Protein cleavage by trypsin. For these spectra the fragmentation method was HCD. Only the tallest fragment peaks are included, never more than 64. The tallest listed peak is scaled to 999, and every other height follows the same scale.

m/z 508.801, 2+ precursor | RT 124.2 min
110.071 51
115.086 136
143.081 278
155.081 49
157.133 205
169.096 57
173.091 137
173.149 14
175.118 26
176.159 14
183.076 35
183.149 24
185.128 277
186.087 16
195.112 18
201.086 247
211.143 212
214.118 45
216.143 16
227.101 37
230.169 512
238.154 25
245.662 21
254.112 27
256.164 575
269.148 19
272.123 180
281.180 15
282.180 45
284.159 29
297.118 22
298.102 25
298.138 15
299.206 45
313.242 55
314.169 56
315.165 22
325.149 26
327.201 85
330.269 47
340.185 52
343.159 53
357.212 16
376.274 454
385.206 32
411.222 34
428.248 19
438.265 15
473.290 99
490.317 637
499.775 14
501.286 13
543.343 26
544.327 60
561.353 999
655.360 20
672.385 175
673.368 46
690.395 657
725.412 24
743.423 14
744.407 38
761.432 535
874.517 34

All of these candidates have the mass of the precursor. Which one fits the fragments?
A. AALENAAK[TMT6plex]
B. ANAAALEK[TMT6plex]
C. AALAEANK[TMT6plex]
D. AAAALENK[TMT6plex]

Selected: C, AALAEANK[TMT6plex].

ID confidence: firm, 99%
Assignments: 115.086 a2 | 143.081 b2 | 157.133 AL-CO internal | 173.091 AE-CO internal | 183.076 AE-H2O internal | 185.128 AL internal | 186.087 AN internal | 201.086 AE internal | 230.169 whole tag | 238.154 b3-H2O | 254.112 AEA-H2O internal | 256.164 b3 | 272.123 AEA internal | 299.206 a4 | 314.169 LAE internal | 327.201 b4 | 376.274 y1 | 385.206 ALAE internal | 490.317 y2 | 543.343 y3-H2O | 544.327 y3-NH3 | 561.353 y3 | 672.385 y4-H2O | 673.368 y4-NH3 | 690.395 y4 | 743.423 y5-H2O | 744.407 y5-NH3 | 761.432 y5 | 874.517 y6